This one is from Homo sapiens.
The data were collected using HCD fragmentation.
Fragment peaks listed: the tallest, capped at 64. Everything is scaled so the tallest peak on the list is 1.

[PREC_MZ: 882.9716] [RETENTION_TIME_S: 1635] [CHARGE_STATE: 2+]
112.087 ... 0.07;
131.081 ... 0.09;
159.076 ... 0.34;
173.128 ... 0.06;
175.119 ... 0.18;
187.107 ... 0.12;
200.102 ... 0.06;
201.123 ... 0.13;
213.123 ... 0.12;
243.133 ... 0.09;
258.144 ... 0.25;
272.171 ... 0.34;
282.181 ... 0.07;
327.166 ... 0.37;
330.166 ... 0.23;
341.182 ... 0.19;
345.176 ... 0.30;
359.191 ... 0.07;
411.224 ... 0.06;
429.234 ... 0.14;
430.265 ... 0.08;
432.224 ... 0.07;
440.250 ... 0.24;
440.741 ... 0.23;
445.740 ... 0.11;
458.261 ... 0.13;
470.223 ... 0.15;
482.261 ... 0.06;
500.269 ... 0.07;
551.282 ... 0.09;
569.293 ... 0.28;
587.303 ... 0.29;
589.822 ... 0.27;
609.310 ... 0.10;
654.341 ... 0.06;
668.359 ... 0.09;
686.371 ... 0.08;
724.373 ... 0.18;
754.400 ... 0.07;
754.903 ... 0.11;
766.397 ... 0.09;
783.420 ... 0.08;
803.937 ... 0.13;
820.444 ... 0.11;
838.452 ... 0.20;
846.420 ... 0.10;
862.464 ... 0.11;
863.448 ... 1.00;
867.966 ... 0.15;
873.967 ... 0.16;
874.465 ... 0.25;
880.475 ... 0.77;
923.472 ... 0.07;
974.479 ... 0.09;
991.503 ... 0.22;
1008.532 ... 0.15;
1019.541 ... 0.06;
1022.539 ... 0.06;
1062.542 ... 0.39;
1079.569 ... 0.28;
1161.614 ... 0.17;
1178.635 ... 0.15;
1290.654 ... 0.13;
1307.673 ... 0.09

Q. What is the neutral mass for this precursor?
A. 1763.929 Da; that is (m/z − 1.00728) times 2.

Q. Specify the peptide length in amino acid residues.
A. Residue count: 17.

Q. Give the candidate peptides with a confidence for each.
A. SAVSLEVAQPGPSNRPR
Conf.: near certain, 99%

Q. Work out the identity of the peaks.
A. 112.087 [imm. R-NH3], 131.081 [a2], 159.076 [b2], 173.128 [internal SL-CO], 175.119 [y1], 187.107 [internal VS], 200.102 [internal AQ], 201.123 [internal SL], 243.133 [internal LE], 258.144 [b3], 272.171 [y2], 327.166 [b4-H2O], 330.166 [internal SLE], 345.176 [b4], 429.234 [internal VSLE], 430.265 [a5], 432.224 [y8-NH3++], 440.250 [b5-H2O], 440.741 [y8++], 458.261 [b5], 569.293 [b6-H2O], 587.303 [b6], 589.822 [y11++], 609.310 [internal PGPSNR], 654.341 [y12++], 668.359 [b7-H2O], 686.371 [b7], 754.400 [y14++], 754.903 [y14++ isotope], 766.397 [y7-NH3], 783.420 [y7], 803.937 [y15++], 862.464 [y8-H2O], 863.448 [y8-NH3], 873.967 [precursor-H2O++], 874.465 [precursor-H2O++ isotope], 880.475 [y8], 991.503 [y9-NH3], 1008.532 [y9], 1062.542 [y10-NH3], 1079.569 [y10], 1161.614 [y11-NH3], 1178.635 [y11], 1290.654 [y12-NH3], 1307.673 [y12]

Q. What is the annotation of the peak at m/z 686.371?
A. m/z 686.371 is b7: the first 7 residues (SAVSLEV), charge 1+.

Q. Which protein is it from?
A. Basement membrane-specific heparan sulfate proteoglycan core protein (HSPG2, P98160), residues 1507 to 1523.

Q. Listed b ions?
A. b2, b3, b4, b5, b6 and b7.